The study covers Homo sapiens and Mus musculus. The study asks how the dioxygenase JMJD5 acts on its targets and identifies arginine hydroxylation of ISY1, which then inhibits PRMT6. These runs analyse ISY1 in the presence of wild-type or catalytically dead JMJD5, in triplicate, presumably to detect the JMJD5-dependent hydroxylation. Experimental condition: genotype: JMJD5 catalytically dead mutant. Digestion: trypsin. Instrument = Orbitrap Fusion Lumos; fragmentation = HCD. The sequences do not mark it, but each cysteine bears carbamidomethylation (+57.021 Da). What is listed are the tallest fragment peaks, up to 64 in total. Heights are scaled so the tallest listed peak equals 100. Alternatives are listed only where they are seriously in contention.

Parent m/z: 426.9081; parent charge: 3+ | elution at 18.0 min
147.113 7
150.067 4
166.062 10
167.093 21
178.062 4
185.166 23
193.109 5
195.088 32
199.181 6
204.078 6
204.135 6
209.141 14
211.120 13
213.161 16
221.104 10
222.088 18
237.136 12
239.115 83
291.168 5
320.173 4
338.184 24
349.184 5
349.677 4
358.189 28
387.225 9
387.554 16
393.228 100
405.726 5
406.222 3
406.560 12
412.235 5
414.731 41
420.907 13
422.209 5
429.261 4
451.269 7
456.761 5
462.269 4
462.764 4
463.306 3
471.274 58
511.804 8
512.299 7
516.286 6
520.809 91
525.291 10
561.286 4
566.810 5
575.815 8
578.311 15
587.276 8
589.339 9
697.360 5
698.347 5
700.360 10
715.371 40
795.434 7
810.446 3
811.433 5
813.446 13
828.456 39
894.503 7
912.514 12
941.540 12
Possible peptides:
#1 THVLLHRMSGK, 99%
PTMs: none
Calculated mass: 1277.7027 Da
Precursor error: -0.1 ppm
Matched intensity: 76%
Protein: AP-3 complex subunit beta-1 (AP3B1, O00203)
Position in protein: 870-880
Observed mass: 1277.702 Da
Residues whose order the peaks leave open: none
Ions assigned: 393.228 -> y10+++, 520.809 -> y9++, 239.115 -> b2, 471.274 -> y8++, 414.731 -> y7++, 715.371 -> y6, 828.456 -> y7, 358.189 -> y6++, 338.184 -> b3, 185.166 -> int(VL-CO), 213.161 -> int(VL), 578.311 -> y5, 209.141 -> int(HV-CO), 211.120 -> a2, 420.907 -> precursor-H2O+++, 941.540 -> y8, 237.136 -> int(HV), 221.104 -> b2-H2O, 589.339 -> y10++, 511.804 -> y9-H2O++, 512.299 -> y9-NH3++, 147.113 -> y1, 451.269 -> b4, 204.135 -> y2, 349.184 -> y6-H2O++, 698.347 -> y6-NH3, 697.360 -> y6-H2O, 291.168 -> y3, 422.209 -> y4, 405.726 -> y7-H2O++, 811.433 -> y7-NH3, 566.810 -> b10++, 462.269 -> y8-H2O++, 561.286 -> y5-NH3, 349.677 -> y6-NH3++, 429.261 -> b7++, 320.173 -> b3-H2O, 462.764 -> y8-NH3++, 810.446 -> y7-H2O, 463.306 -> int(HVLL), 406.222 -> y7-NH3++